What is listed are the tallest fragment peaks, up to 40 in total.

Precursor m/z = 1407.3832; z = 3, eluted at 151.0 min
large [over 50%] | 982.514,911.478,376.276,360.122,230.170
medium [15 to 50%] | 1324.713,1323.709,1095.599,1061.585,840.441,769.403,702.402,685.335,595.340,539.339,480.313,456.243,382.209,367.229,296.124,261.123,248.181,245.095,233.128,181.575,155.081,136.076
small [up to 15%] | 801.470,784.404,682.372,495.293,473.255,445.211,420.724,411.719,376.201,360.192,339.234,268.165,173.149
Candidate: (tmt)-HLDSSAAAIIDAPM(ox)DIPGLNLSQQEYYPYVYYK(tmt)
ID confidence: 90%
Alternatives: none
Modified residues: a TMT 6/10/11-plex tag on the N-terminus, oxidation on M14 and a TMT 6/10/11-plex tag on K33; Cleavages seen: 15 of 32; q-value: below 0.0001; Protein: V-type proton ATPase subunit C 1 (Atp6v1c1, Q9Z1G3); Observed mass: 4219.128 Da; Residues whose order the peaks leave open: I10-D11, A12-Y27, P28-Y29
Peaks accounted for: {"y1+": 376.276, "y2+": 539.339, "y3+": 702.402, "y4+": 801.470, "y6+": 1061.585, "b1+": 367.229, "b2+": 480.313, "b3+": 595.340, "b4+": 682.372, "b5+": 769.403, "b6+": 840.441, "b6++": 420.724, "b7+": 911.478, "b7++": 456.243, "b8+": 982.514, "b9+": 1095.599, "b11+": 1323.709, "b5-H2O++": 376.201, "b6-H2O++": 411.719, "a1+": 339.234, "internal-PG": 155.081, "internal-YP-CO": 233.128, "internal-PM(ox)": 245.095, "internal-YP": 261.123, "internal-IPG": 268.165, "internal-PM(ox)D": 360.122, "internal-PYV": 360.192, "internal-PGLN": 382.209, "internal-PGLNL": 495.293, "Imm-Y": 136.076, "intact tag": 230.170, "b11+ 13C": 1324.713}

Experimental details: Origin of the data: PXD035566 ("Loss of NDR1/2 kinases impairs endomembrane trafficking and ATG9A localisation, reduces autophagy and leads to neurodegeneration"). Source species: Mus musculus. The sample: strain: C57BL/6J background; material: hippocampus; time: postnatal day 20; extract: total proteome (phospho-enrichment flow-through), high-pH reversed-phase fraction; tmt mix: 5 control and 5 Ndr1/2 double knockout hippocampi; fraction: high-pH fraction 4. Protease: trypsin. Spectra were acquired by HCD fragmentation; the instrument was Orbitrap Eclipse.